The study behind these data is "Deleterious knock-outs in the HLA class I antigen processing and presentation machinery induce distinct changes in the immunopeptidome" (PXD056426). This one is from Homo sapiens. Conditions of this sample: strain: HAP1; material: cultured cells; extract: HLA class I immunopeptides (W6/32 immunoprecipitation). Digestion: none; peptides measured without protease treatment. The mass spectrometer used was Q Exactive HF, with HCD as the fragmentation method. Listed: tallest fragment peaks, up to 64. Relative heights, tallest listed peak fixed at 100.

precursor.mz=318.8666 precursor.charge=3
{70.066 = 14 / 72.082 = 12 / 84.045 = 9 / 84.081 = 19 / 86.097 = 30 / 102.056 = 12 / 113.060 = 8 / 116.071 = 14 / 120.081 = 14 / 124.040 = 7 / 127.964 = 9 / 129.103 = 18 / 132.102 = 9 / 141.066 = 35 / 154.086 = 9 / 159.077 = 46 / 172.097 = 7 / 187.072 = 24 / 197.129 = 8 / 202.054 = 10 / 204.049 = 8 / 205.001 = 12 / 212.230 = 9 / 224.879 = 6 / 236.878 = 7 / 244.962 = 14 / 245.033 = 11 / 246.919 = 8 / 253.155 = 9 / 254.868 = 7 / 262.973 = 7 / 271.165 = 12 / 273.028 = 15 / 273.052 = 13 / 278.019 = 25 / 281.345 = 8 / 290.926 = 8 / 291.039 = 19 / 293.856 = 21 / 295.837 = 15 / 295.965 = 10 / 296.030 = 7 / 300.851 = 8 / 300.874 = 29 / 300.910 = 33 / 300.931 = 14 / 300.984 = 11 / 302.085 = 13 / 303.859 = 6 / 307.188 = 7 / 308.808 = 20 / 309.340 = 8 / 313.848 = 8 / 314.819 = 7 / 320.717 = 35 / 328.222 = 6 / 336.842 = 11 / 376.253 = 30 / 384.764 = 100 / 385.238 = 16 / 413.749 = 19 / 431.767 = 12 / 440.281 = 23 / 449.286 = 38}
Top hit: GEIRVRPK
ID confidence: 0.85
Elemental formula: C41H75N15O11 | Monoisotopic mass: 953.5770 Da | Bond coverage: 3 of 7 | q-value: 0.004 | Protein match: Transcription elongation factor SPT6 (SUPT6H, Q7KZ85) | Residues: 249-256 | Organism: Homo sapiens | Measured neutral mass: 953.578 Da | Residues whose order the peaks leave open: R4-K8
What each peak is:
{70.066 = 14 imm P / 72.082 = 12 imm V / 84.045 = 9 imm E-H2O / 84.081 = 19 imm K-NH3 / 86.097 = 30 imm L/I / 102.056 = 12 imm E / 113.060 = 8 n/a / 116.071 = 14 n/a / 120.081 = 14 n/a / 124.040 = 7 n/a / 127.964 = 9 n/a / 129.103 = 18 y1-H2O / 132.102 = 9 n/a / 141.066 = 35 n/a / 154.086 = 9 n/a / 159.077 = 46 a2 / 172.097 = 7 n/a / 187.072 = 24 b2 / 197.129 = 8 n/a / 202.054 = 10 n/a / 204.049 = 8 n/a / 205.001 = 12 n/a / 212.230 = 9 n/a / 224.879 = 6 n/a / 236.878 = 7 n/a / 244.962 = 14 n/a / 245.033 = 11 n/a / 246.919 = 8 n/a / 253.155 = 9 n/a / 254.868 = 7 n/a / 262.973 = 7 n/a / 271.165 = 12 n/a / 273.028 = 15 n/a / 273.052 = 13 n/a / 278.019 = 25 n/a / 281.345 = 8 n/a / 290.926 = 8 n/a / 291.039 = 19 n/a / 293.856 = 21 n/a / 295.837 = 15 n/a / 295.965 = 10 n/a / 296.030 = 7 n/a / 300.851 = 8 n/a / 300.874 = 29 n/a / 300.910 = 33 n/a / 300.931 = 14 n/a / 300.984 = 11 n/a / 302.085 = 13 n/a / 303.859 = 6 n/a / 307.188 = 7 n/a / 308.808 = 20 n/a / 309.340 = 8 n/a / 313.848 = 8 n/a / 314.819 = 7 n/a / 320.717 = 35 n/a / 328.222 = 6 y5++ / 336.842 = 11 n/a / 376.253 = 30 y6-NH3++ / 384.764 = 100 y6++ / 385.238 = 16 n/a / 413.749 = 19 n/a / 431.767 = 12 n/a / 440.281 = 23 y7-H2O++ / 449.286 = 38 y7++}